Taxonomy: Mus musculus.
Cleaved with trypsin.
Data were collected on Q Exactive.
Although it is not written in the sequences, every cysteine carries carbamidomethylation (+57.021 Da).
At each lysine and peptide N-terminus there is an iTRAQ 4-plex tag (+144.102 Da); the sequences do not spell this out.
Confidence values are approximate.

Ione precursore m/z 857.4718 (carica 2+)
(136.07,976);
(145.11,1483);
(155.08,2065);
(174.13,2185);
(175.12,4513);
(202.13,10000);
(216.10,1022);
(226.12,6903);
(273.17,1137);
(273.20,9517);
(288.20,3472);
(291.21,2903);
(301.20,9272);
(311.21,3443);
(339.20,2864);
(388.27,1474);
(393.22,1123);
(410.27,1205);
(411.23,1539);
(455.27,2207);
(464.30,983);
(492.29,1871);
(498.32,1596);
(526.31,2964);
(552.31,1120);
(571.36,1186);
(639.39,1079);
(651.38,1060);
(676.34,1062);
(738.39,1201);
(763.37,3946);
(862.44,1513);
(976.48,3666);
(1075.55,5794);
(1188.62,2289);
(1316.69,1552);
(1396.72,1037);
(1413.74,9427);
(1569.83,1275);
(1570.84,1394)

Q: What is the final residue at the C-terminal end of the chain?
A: Arginine (R).

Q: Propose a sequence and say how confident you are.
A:
1. GVPGAIVNVSSQASQR | firm, 99%

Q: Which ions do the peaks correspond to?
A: 202.13 b1, 273.20 a2, 1413.74 y14, 301.20 b2, 226.12 internal PGA, 1075.55 y10, 175.12 y1, 763.37 y7, 976.48 y9, 526.31 b5, 339.20 internal PGAI, 1188.62 y11, 455.27 b4, 174.13 a1, 155.08 internal PG, 498.32 a5, 1316.69 y13, 862.44 y8, 145.11 cleaved tag, 552.31 internal PGAIVN, 639.39 b6, 676.34 y6, 1396.72 y14-NH3, 216.10 internal SQ